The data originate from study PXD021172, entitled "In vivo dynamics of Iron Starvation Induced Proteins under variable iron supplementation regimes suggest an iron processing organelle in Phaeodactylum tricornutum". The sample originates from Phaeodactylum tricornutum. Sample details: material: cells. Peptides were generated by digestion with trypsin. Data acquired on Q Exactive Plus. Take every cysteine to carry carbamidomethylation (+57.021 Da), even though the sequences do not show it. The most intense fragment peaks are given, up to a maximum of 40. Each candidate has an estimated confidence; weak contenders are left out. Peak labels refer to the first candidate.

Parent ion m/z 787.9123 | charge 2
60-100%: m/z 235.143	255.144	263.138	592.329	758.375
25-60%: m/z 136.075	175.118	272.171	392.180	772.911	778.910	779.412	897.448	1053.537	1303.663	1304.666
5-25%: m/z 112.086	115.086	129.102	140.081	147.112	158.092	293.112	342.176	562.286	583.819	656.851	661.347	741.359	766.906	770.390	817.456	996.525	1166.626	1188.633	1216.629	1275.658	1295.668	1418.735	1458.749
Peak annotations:
y1	175.118
y2	272.171
y8	758.375
y12(2+)	592.329
y13(2+)	656.851
b2	263.138
b3	392.180
b5	562.286
b6	661.347
b7	817.456
b12	1216.629
b13	1303.663
y1-NH3	158.092
y2-NH3	255.144
y3-NH3	342.176
y9-NH3	897.448
y10-NH3	996.525
y11-NH3	1053.537
y12-NH3	1166.626
y12-NH3(2+)	583.819
y13-NH3	1295.668
a2	235.143
a12	1188.633
a13	1275.658
parent-H2O(2+)	778.910
internal-YE	293.112
R-NH3 immonium	112.086
Y immonium	136.075
parent-H2O(2+) isotope	779.412
b13 isotope	1304.666
Proposed peptide: VYELGVRPGSSASPR
ID confidence: 0.90
Also possible: none
Elemental formula: C68H111N21O22 | Calculated monoisotopic mass: 1573.8213 Da | Mass error: -7.1 ppm | Cleavages seen: 8 of 14 | Source protein: Uncharacterized protein (PHATRDRAFT_47461, B7G3G2) | Organism: Phaeodactylum tricornutum | Neutral mass: 1573.810 Da